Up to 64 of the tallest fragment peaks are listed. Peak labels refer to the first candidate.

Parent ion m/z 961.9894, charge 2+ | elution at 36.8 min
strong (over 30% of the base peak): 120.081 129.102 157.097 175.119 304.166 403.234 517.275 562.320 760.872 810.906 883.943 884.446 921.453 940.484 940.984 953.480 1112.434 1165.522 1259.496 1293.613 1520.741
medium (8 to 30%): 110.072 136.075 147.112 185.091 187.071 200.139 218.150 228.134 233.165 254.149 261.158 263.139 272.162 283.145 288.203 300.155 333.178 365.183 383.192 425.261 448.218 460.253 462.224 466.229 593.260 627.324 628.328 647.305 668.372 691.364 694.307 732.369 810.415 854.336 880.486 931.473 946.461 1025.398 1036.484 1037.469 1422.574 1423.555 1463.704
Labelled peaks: y1 at 175.119; y2 at 288.203; y3 at 425.261; y4 at 562.320; y5 at 691.364; y7 at 921.453; y8 at 1036.484; y9 at 1165.522; y10 at 1293.613; y10++ at 647.305; y12++ at 732.369; y13 at 1520.741; y13++ at 760.872; y14++ at 810.415; y15++ at 883.943; b1 at 157.097; b2 at 304.166; b3 at 403.234; b4 at 460.253; b5 at 517.275; a1 at 129.102; prec-NH3++ at 953.480; GGI internal at 228.134; imm H at 110.072; imm F at 120.081; y15++ 13C at 884.446
Top candidate: (carb)-LFVGGIKEDTEEHHLR
Conf.: 50%
Could also be: (carb)-IFVGGIKEDTEEHHLR (50%)

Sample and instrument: Derived from Homo sapiens. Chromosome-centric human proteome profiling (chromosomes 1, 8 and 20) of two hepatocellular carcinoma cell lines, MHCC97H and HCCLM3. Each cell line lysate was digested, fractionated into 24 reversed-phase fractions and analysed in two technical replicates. Conditions of this sample: run type: fraction series; strain: HCCLM3; material: cells; health: hepatocellular carcinoma; method: Q Exactive, data-dependent LC-MS/MS. The spectra were recorded with HCD fragmentation.